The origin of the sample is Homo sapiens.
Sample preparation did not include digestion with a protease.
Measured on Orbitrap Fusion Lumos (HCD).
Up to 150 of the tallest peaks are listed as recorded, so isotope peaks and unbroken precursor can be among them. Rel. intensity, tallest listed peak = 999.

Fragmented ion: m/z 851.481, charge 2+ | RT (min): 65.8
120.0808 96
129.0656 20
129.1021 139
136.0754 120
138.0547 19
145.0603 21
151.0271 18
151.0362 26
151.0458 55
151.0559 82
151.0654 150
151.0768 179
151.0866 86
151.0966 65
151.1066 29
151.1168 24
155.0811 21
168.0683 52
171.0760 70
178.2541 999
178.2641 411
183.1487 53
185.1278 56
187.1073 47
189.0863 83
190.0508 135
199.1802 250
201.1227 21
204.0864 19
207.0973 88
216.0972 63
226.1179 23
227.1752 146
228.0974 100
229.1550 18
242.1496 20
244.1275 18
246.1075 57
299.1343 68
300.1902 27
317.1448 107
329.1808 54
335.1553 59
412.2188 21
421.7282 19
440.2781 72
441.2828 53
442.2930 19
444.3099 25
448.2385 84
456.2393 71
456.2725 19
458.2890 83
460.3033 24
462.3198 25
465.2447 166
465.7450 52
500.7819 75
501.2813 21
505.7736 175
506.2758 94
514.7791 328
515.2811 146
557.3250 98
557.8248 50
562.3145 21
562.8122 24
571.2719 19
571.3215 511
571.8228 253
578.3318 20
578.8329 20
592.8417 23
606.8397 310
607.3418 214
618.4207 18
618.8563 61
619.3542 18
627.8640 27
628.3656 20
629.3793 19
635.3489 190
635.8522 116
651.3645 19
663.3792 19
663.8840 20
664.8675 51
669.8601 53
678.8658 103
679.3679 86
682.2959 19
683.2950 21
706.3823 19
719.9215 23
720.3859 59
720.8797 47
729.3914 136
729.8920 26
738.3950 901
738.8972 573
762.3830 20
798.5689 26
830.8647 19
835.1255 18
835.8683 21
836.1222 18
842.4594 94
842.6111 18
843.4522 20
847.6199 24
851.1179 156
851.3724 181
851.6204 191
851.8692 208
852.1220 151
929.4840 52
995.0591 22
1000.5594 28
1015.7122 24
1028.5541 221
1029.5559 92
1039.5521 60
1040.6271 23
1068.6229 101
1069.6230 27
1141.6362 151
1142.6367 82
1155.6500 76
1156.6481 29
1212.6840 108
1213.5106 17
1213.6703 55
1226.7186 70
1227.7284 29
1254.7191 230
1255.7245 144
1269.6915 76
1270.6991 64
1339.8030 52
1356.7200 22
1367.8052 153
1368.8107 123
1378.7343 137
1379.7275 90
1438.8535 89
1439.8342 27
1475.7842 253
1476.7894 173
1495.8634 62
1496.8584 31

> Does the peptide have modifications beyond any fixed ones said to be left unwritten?
No, none to report.

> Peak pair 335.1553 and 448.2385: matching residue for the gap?
The observed gap, 113.0832, agrees with the residue mass of leucine or isoleucine (L/I), 113.0841.

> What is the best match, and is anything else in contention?
* LLPPYRQSISVLAGST (confidence 99%)

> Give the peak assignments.
738.3950 is y14²⁺ | 738.8972 is y14²⁺ isotope | 1475.7842 is y14 | 199.1802 is a2 | 1254.7191 is b11 | 1476.7894 is y14 isotope | 1367.8052 is b12 | 227.1752 is b2 | 1255.7245 is b11 isotope | 1378.7343 is y13 | 729.3914 is y14-H2O²⁺ | 1368.8107 is b12 isotope | 136.0754 is immonium Y | 317.1448 is y4-H2O | 1068.6229 is b9 | 1379.7275 is y13 isotope | 207.0973 is y2 | 448.2385 is y5 | 189.0863 is y2-H2O | 1155.6500 is b10 | 1226.7186 is a11 | 216.0972 is internal AGS | 1495.8634 is b14 | 618.8563 is b11-H2O²⁺ | 335.1553 is y4 | 246.1075 is y3-H2O | 329.1808 is internal QSI | 1339.8030 is a12 | 1496.8584 is b14 isotope | 1227.7284 is a11 isotope | 1156.6481 is b10 isotope | 627.8640 is b11²⁺ | 300.1902 is internal ISV | 1069.6230 is b9 isotope | 729.8920 is y14-H2O²⁺ isotope | 719.9215 is b13²⁺ | 1040.6271 is a9 | 578.3318 is b10²⁺ | 628.3656 is b11²⁺ isotope | 578.8329 is b10²⁺ isotope | 242.1496 is internal LAG | 619.3542 is b11-H2O²⁺ isotope

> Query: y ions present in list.
y2, y4, y5, y13 and y14.

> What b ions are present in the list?
b2, b9, b10, b11, b12, b13 and b14.

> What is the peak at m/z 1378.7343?
The m/z 1378.7343 peak is y13, meaning the last 13 residues (PYRQSISVLAGST), charge 1+.

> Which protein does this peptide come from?
Transcobalamin-2 (TCN2, P20062), residues 339 to 354.